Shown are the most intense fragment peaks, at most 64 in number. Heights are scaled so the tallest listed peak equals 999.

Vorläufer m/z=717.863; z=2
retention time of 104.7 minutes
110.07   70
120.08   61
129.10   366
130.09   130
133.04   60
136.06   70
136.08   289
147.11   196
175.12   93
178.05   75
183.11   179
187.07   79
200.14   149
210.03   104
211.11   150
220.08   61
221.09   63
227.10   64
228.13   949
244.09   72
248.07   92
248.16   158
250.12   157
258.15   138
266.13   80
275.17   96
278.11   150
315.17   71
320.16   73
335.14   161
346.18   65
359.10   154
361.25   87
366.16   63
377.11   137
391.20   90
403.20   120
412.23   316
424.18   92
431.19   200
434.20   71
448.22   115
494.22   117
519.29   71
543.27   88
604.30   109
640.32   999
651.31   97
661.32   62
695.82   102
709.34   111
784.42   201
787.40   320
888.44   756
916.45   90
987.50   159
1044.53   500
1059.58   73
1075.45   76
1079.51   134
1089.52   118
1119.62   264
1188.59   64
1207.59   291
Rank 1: LNYGVTFPMHQK
Estimated probability: 99%
Chemical formula: C66H99N17O17S
Matched intensity: 69%
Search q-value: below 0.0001
Protein match: Glutathione peroxidase homolog BsaA (bsaA, P64290)
Neutral mass: 1433.711 Da
Stretches of unproven order: none
Peak labels: Imm-H = 110.07; Imm-F = 120.08; y1-H2O = 129.10; y1-NH3 = 130.09; Imm-Y = 136.08; y1 = 147.11; a2 = 200.14; b2-NH3 = 211.11; int YG = 221.09; b2 = 228.13; int NY-CO = 250.12; y2-NH3 = 258.15; int HQ = 266.13; y2 = 275.17; int NY = 278.11; int YGV = 320.16; int NYG = 335.14; int TFP = 346.18; int PMH = 366.16; b3 = 391.20; y3 = 412.23; b4-NH3 = 431.19; int NYGV = 434.20; b4 = 448.22; int PMHQ = 494.22; y4 = 543.27; y10(2+) = 604.30; y5 = 640.32; y11(2+) = 661.32; y6 = 787.40; y7 = 888.44; y9 = 1044.53; y10 = 1207.59
Probable second peptide in the scan: C[+57.0215]SEFKPYYLTK, charge 2, m/z 718.35; its peaks: b2 = 248.07; y2 = 248.16; y3 = 361.25; b3 = 377.11; y6 = 784.42; b8 = 1075.45

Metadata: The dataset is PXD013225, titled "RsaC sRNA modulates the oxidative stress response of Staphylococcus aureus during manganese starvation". Species sampled: Staphylococcus aureus. Experimental condition: material: cytoplasmic proteins; method: label-free nanoLC-MS/MS. Proteins were subjected to digestion with trypsin.